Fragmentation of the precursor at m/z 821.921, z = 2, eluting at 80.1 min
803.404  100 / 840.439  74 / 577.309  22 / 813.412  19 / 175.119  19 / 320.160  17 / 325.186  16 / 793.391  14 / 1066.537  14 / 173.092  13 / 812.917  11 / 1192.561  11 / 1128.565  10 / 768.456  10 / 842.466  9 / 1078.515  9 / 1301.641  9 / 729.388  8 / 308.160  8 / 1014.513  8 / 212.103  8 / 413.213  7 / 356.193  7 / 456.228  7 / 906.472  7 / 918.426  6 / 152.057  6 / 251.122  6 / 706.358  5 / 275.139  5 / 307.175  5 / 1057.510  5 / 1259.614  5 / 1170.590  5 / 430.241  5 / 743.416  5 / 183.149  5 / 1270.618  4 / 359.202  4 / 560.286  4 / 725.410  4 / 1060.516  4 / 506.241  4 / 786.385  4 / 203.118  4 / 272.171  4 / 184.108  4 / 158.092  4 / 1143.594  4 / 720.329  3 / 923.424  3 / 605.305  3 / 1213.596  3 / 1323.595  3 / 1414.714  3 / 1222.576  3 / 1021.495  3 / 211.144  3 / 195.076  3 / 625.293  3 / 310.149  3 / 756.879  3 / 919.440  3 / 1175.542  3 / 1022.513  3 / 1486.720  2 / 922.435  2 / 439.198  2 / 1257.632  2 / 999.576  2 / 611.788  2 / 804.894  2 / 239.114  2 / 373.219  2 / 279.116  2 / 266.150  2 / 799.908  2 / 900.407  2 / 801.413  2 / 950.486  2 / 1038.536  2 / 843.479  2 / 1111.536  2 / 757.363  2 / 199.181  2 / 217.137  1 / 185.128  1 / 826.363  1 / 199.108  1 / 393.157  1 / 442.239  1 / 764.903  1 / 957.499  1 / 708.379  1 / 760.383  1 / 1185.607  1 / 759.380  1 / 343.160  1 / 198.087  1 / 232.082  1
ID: NPIMLRDPEFGPTR, probability 0.99
Intensity explained: 62%; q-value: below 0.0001; Protein: Antifreeze protein, type I (SPO2988, Q5LP62); Location: 112-125; Taxon: Ruegeria pomeroyi; Neutral mass: 1641.827 Da
Marked peaks:
ion	m/z
y7+	803.40
b7+	840.44
y5+	577.31
precursor-NH3++	813.41
y1+	175.12
b3+	325.19
b9+	1066.54
precursor-H2O++	812.92
y11-NH3+	1301.64
b3-NH3+	308.16
b2+	212.10
y4-NH3+	413.21
y3-NH3+	356.19
b4+	456.23
y8+	918.43
y6+	706.36
b3-H2O+	307.18
y9-NH3+	1057.51
y10-NH3+	1170.59
y4+	430.24
PI-CO internal	183.15
b11+	1270.62
y5-NH3+	560.29
b6+	725.41
y7-NH3+	786.39
a2+	184.11
y1-NH3+	158.09
b10+	1213.60
y12-NH3+	1414.71
PI internal	211.14
b2-NH3+	195.08
b4-NH3+	439.20
y3+	373.22
a9+	1038.54
PT internal	199.11
y13++	764.90
b6-NH3+	708.38
a10+	1185.61

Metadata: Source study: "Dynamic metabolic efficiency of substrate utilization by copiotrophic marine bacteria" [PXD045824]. Species in the dataset: Alteromonas macleodii and Ruegeria pomeroyi DSS-3. Sample details: strain: DSS-3; material: cells; medium: glucose + acetate. The protease here was trypsin. The measurements were made on Orbitrap Fusion.